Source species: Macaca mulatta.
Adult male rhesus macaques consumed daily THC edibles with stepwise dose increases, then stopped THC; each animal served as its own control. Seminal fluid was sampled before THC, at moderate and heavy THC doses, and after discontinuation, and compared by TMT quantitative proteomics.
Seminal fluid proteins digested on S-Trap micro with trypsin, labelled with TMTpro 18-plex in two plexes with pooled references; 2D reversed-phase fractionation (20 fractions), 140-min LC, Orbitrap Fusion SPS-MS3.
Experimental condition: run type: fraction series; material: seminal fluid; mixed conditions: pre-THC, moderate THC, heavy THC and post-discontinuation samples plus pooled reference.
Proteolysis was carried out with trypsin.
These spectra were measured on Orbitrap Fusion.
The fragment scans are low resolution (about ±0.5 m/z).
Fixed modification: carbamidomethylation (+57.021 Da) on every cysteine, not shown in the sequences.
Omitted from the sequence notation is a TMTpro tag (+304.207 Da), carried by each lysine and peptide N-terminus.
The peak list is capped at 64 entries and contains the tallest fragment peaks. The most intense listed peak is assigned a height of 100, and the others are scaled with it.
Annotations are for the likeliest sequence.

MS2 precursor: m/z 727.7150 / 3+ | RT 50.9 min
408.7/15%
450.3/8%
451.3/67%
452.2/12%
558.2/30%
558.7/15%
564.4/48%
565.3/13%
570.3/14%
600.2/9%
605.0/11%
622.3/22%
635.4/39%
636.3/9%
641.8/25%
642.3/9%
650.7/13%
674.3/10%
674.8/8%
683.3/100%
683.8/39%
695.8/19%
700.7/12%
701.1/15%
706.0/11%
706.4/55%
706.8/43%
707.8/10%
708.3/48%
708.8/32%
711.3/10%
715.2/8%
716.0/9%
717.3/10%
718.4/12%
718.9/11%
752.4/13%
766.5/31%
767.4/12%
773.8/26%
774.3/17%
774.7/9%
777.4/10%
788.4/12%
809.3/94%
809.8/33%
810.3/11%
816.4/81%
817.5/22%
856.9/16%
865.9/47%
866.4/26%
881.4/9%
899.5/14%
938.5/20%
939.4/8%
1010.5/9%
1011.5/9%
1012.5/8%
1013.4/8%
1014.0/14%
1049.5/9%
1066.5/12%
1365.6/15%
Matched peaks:
451.3  y1 +K
564.4  y2 +L
635.4  y3 +A
766.5  y4 +M
881.4  y5 +D
938.5  y6 +G
1066.5  y7 +Q
1365.6  y10 +PSD
683.3  y10^2
570.3  b3 +AGH
717.3  b4 +M(+15.99)
816.4  b5 +V
408.7  b5^2
558.2  b8^2 +PSD
622.3  b9^2 +Q
650.7  b10^2 +G
708.3  b11^2 +D
773.8  b12^2 +M
809.3  b13^2 +A
865.9  b14^2 +L
674.3  y10-H2O^2
641.8  b10-H2O^2
856.9  b14-H2O^2
788.4  a5
452.2  y1 13C
565.3  y2 13C
636.3  y3 13C
767.4  y4 13C
817.5  b5 13C
939.4  y6 13C
Likeliest peptide: AGHM(+15.99)VPSDQGDMALK
Probability: 0.99
Modifications: oxidation on M4
Calculated monoisotopic mass: 2180.1215 Da
Precursor error: +0.8 ppm
Organism: Macaca mulatta
Observed mass: 2180.123 Da